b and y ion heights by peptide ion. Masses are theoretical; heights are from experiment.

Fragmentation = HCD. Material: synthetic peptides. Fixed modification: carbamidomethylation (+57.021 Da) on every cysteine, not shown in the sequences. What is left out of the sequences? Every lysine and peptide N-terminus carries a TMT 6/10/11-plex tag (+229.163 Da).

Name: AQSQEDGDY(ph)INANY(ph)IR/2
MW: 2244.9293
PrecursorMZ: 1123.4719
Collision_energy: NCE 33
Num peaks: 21
175.119 390 y1
288.203 70 y2
301.207 280 b1
429.266 380 b2
516.298 140 b3
531.233 100 y3
644.357 250 b4
645.276 130 y4
716.313 240 y5
773.399 240 b5
830.356 140 y6
888.426 999 b6
943.440 130 y7
945.448 60 b7
1060.474 480 b8
1186.469 260 y8
1303.504 120 b9
1358.518 639 y10
1416.588 140 b10
1530.631 60 b11
1817.678 50 y14

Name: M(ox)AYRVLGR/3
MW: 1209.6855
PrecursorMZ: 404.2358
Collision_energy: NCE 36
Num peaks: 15
173.116 30 y3^2
175.119 509 y1
222.650 20 y4^2
232.140 450 y2
300.701 70 y5^2
345.224 849 y3
377.206 110 b1
382.232 170 y6^2
417.751 979 y7^2
433.741 10 b5^2
444.293 999 y4
448.243 190 b2
490.283 30 b6^2
518.794 20 b7^2
611.306 30 b3

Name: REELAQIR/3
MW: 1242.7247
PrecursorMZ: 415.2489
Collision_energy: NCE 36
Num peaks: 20
175.119 789 y1
193.639 220 b1^2
258.161 140 b2^2
288.203 220 y2
322.682 579 b3^2
379.224 280 b4^2
386.271 30 b1
414.742 569 b5^2
416.262 420 y3
478.772 779 b6^2
487.299 999 y4
515.314 20 b2
535.314 110 b7^2
600.383 390 y5
644.357 60 b3
729.425 180 y6
757.441 70 b4
828.478 160 b5
858.468 130 y7
956.536 90 b6